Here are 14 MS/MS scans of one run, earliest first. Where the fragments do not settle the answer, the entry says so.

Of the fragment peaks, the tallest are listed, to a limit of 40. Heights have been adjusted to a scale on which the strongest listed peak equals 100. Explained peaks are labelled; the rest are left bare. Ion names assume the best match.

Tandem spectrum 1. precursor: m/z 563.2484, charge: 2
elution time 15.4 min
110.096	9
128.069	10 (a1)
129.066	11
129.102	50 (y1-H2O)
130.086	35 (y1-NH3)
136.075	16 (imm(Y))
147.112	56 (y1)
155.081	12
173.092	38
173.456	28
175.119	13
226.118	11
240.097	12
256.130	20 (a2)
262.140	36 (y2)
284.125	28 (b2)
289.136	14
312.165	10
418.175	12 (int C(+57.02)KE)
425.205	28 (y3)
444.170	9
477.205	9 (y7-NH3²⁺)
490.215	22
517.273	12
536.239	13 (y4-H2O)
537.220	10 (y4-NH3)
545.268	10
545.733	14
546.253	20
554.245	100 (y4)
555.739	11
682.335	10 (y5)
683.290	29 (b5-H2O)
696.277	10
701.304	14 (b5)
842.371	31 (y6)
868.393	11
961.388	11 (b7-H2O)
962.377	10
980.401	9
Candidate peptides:
#1 (+26.02)-EQC(+57.02)KEYDK (90%)
Precursor error: +1.3 ppm | Bonds covered: 6 of 7 | Organism: Fusobacterium nucleatum

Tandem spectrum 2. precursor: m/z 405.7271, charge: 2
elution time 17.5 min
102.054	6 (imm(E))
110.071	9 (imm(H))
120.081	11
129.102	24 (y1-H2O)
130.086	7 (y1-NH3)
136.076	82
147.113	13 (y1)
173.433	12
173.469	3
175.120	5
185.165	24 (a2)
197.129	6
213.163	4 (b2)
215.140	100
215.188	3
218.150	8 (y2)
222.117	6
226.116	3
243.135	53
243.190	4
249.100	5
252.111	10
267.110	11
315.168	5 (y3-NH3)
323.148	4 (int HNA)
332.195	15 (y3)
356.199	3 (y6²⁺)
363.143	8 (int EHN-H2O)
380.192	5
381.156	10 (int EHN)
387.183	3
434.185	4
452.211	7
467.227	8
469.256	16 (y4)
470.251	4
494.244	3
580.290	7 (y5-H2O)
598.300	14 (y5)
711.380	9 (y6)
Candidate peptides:
#1 VLEHNAK (99%)
Precursor error: +0.1 ppm | Bonds covered: 6 of 6 | Organism: Fusobacterium nucleatum

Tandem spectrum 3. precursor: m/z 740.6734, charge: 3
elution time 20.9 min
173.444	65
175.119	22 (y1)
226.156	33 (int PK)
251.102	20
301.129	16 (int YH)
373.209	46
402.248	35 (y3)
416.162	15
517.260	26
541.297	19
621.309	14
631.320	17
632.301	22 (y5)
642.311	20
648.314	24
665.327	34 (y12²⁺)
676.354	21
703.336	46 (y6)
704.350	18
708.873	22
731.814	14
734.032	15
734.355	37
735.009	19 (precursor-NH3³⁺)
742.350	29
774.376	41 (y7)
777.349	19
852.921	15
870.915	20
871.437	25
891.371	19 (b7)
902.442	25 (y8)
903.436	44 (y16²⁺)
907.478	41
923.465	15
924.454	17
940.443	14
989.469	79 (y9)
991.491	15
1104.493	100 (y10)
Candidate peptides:
#1 NYHTLM(+15.99)N(+0.98)PKDSQAADDQVR (50%)
#2 N(+0.98)YHTLM(+15.99)NPKDSQAADDQVR (45%)
The doubt is over which residue is modified.
Organism: Fusobacterium nucleatum

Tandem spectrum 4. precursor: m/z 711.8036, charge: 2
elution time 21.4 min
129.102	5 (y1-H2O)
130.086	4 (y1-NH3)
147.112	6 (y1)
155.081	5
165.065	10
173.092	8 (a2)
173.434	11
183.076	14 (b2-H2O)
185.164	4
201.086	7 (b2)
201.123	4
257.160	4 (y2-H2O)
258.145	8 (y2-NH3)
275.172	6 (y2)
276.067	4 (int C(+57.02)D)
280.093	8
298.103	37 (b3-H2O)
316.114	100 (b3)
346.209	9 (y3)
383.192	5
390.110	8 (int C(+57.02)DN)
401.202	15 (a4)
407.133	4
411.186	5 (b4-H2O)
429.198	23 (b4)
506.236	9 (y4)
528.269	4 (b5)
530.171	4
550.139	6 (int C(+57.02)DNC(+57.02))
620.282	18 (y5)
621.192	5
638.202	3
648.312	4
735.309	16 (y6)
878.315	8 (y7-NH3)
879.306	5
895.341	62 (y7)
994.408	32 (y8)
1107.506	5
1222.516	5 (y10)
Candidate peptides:
#1 (+42.01)-ASDLVC(+57.02)DNC(+57.02)AQK (85%)
#2 other (15%)
Precursor error: +0.8 ppm | Bonds covered: 10 of 11 | Organism: Fusobacterium nucleatum

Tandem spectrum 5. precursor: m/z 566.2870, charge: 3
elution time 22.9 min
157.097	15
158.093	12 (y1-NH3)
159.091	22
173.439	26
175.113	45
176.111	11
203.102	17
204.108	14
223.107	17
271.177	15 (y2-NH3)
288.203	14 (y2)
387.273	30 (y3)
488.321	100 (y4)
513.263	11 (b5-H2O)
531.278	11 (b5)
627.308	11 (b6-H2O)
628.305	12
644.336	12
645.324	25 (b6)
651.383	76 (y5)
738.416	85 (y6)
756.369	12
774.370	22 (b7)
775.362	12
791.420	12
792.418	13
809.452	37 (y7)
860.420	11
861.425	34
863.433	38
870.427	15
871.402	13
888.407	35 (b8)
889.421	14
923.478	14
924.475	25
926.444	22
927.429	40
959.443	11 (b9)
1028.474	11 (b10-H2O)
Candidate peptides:
#1 KLSSN(+0.98)NENASYTVLR (80%)
#2 KLSSNNEN(+0.98)ASYTVLR (10%)
#3 KLSSNN(+0.98)ENASYTVLR (5%)
The doubt is over which residue is modified.
Organism: Fusobacterium nucleatum

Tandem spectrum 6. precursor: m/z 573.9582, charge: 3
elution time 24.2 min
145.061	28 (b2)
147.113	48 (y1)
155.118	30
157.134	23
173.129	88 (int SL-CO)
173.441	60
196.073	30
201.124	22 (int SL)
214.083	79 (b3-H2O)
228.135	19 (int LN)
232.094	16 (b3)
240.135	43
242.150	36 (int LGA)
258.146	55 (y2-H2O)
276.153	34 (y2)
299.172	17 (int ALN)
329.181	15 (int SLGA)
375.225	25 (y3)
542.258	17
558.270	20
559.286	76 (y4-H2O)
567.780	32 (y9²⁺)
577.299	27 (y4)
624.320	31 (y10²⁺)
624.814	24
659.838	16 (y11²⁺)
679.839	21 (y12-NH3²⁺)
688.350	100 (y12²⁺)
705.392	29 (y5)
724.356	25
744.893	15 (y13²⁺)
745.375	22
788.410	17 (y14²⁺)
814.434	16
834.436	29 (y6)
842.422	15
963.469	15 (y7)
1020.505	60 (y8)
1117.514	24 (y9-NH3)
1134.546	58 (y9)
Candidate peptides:
#1 GSSLGALNGEEKW(+15.99)VEK (90%)
Precursor error: +3.0 ppm | Bonds covered: 14 of 15 | Organism: Fusobacterium nucleatum

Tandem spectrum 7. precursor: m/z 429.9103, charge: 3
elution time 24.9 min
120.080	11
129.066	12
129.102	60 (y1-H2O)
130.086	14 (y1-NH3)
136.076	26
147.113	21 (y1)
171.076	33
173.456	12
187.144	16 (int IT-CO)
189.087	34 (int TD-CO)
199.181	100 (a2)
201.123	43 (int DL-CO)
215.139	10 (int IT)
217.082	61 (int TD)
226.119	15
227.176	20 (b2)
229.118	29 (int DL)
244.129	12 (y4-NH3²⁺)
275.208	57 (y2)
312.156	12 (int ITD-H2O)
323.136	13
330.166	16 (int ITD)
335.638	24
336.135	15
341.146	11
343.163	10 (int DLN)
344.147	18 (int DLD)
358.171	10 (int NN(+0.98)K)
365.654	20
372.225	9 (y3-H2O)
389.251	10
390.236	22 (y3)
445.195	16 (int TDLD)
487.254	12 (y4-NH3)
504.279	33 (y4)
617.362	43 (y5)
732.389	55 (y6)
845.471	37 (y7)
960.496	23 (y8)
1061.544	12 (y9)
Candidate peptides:
#1 IITDLDLNN(+0.98)KK (35%)
#2 LITDLDLNN(+0.98)KK (35%)
#3 IITDLDLN(+0.98)NKK (25%)

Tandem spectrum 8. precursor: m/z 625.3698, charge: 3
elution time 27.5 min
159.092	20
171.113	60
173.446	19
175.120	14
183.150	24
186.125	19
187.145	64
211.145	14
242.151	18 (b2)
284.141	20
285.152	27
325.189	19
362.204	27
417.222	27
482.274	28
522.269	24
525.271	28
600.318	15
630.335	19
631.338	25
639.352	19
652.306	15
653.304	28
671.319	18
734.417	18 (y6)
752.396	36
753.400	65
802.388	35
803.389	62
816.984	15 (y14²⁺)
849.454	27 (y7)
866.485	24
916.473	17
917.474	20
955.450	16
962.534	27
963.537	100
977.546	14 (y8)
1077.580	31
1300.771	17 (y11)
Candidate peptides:
#1 IQFGKPIIKN(+0.98)QALQFK (75%)
#2 other (25%)

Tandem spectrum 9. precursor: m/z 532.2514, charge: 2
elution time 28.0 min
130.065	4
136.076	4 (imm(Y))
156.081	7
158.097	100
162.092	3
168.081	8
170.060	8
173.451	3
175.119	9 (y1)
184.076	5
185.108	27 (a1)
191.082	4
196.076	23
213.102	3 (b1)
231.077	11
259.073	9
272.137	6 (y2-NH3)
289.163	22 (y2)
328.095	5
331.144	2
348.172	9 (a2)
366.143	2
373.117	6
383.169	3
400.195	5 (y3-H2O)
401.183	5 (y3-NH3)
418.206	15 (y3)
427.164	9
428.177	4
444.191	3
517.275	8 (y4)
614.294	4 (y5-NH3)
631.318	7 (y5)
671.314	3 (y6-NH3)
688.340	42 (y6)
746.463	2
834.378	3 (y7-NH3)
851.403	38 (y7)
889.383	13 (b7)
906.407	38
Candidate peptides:
#1 (+26.02)-WYGNVENR (85%)
#2 other (15%)
Precursor error: -0.0 ppm | Bonds covered: 7 of 7 | Organism: Fusobacterium nucleatum

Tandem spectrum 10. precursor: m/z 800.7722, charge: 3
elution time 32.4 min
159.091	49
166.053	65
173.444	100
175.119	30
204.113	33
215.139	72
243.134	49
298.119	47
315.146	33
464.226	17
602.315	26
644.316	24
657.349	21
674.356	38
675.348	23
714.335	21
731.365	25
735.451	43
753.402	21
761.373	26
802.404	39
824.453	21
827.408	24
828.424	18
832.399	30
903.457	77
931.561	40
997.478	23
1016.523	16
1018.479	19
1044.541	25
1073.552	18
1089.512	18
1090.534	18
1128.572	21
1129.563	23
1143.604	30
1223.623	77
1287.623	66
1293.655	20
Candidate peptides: unassigned

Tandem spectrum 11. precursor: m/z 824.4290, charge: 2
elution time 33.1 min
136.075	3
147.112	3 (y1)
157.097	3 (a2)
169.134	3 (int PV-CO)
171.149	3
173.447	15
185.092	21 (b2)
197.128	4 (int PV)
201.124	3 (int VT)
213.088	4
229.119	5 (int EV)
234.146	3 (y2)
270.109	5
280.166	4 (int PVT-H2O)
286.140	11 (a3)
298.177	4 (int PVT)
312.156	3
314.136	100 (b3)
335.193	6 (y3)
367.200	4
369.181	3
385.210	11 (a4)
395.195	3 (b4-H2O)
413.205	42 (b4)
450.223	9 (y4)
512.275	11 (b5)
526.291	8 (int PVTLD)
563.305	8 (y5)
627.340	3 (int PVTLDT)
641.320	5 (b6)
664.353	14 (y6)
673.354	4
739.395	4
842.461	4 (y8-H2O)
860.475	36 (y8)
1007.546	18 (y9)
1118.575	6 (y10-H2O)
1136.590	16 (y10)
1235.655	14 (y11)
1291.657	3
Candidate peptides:
#1 (+26.02)-TGEVVEFPVTLDTSK (90%)
Precursor error: +1.9 ppm | Bonds covered: 12 of 14 | Organism: Fusobacterium nucleatum

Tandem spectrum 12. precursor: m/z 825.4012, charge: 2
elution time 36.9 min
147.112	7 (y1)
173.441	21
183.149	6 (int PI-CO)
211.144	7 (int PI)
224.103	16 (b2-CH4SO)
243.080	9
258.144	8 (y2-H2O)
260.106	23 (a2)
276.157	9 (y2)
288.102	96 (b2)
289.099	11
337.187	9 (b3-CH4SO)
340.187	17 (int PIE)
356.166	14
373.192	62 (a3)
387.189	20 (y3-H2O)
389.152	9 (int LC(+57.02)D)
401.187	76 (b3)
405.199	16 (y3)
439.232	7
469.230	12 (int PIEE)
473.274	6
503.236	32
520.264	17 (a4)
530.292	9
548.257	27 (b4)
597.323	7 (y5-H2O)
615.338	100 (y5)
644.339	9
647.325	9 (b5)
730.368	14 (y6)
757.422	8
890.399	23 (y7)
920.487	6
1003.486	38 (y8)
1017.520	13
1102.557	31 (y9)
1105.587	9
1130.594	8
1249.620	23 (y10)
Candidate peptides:
#1 (+26.02)-M(+15.99)NLFVLC(+57.02)DPIEEK (90%)
Precursor error: +2.3 ppm | Bonds covered: 10 of 12 | Organism: Fusobacterium nucleatum

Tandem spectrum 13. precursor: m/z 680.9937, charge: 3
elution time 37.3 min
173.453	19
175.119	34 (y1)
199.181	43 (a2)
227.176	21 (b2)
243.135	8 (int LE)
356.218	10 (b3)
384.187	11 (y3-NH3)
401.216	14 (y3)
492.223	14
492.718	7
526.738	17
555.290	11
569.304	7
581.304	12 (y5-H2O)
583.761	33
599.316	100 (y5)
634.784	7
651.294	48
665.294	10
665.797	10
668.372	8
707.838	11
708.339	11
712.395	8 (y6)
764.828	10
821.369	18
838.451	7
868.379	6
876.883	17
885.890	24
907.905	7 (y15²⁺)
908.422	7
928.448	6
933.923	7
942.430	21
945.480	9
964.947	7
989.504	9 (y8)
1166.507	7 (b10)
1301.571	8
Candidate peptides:
#1 ILELMEAVDNYIPTPER + a calcium ion in place of two protons (+37.947 Da) (site open) (90%)
Organism: Fusobacterium nucleatum

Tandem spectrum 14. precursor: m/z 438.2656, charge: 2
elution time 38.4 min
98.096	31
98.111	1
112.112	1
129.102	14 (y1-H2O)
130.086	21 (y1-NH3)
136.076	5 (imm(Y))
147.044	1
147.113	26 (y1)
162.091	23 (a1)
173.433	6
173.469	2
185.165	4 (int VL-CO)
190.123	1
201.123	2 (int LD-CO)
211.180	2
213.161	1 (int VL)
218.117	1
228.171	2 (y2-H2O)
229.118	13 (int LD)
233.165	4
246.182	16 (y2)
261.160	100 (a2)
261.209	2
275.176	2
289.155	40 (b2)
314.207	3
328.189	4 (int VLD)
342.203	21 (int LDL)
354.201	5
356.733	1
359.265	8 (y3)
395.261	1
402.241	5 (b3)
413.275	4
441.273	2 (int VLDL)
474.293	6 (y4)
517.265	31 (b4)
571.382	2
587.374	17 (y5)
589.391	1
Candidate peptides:
#1 (+26.02)-YVLDLVK (80%)
#2 other (20%)

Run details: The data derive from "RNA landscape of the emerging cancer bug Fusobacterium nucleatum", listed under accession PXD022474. This sample is of Fusobacterium nucleatum subsp. nucleatum ATCC 23726 origin. The sample: strain: ATCC 23726. Peptides were generated by digestion with trypsin. Acquisition: HCD on Orbitrap Fusion.